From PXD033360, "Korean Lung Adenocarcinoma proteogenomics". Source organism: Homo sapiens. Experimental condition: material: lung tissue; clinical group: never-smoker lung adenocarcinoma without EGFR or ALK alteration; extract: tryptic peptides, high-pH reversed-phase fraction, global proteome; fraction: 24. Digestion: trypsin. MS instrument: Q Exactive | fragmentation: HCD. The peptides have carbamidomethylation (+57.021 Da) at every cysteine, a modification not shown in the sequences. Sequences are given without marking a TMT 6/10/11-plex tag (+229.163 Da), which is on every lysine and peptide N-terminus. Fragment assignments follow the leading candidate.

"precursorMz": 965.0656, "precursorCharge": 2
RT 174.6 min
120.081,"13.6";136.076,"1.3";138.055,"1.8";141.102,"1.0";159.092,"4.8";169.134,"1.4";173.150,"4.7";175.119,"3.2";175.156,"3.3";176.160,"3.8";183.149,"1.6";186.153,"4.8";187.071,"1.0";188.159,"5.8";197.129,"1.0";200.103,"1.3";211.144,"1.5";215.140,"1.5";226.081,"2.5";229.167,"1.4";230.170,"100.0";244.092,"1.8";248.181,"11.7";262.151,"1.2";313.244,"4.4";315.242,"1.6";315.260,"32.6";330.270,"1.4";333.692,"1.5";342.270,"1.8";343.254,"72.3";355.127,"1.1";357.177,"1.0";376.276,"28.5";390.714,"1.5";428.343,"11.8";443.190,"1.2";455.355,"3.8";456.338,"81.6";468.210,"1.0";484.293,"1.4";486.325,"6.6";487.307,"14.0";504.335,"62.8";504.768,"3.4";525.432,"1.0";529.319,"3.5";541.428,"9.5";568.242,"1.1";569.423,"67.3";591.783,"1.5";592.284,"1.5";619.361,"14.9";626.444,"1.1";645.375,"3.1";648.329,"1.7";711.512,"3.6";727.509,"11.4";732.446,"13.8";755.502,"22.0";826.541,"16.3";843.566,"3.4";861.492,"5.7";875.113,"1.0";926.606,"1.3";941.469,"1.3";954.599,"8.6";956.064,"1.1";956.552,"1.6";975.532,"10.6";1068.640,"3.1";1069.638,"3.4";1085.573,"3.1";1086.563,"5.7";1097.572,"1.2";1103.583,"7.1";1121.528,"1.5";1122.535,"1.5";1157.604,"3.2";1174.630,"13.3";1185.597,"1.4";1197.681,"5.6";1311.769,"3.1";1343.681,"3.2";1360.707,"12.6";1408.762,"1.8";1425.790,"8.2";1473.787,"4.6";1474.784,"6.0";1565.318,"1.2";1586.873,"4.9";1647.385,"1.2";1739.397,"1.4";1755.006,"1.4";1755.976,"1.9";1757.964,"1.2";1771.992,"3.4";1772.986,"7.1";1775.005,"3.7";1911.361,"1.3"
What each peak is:
- y1, 376.28
- y2, 504.34
- y3, 619.36
- y4, 732.45
- y5, 861.49
- y6, 975.53
- y7, 1103.58
- y8, 1174.63
- y9, 1360.71
- y10, 1473.79
- y11, 1586.87
- b1, 343.25
- b2, 456.34
- b3, 569.42
- b4, 755.50
- b5, 826.54
- b6, 954.60
- b7, 1068.64
- b8, 1197.68
- b10, 1425.79
- y2-H2O, 486.33
- y2-NH3, 487.31
- y7-H2O, 1085.57
- y7-NH3, 1086.56
- y8-NH3, 1157.60
- y9-NH3, 1343.68
- b10-NH3, 1408.76
- a1, 315.26
- a2, 428.34
- a3, 541.43
- a4, 727.51
- a6, 926.61
- precursor-H2O++, 956.06
- precursor-NH3++, 956.55
- AQ internal, 200.10
- NE-H2O internal, 226.08
- NE internal, 244.09
- NEL internal, 357.18
- AQNE internal, 443.19
- LLWA internal, 484.29
- imm. W, 159.09
- intact tag, 230.17
- b7 isotope, 1069.64
- y10 isotope, 1474.78
Peptide call: LLLWAQNELDQK
How sure: very high, 99%
Competing matches: -
Modified residues: only the fixed ones; Calculated mass: 1928.1137 Da; Mass error: +1.5 ppm; Explained intensity: 83%; Protein match: Glucose-induced degradation protein 8 homolog (GID8, Q9NWU2); Taxon: Homo sapiens; Residues whose order the peaks leave open: none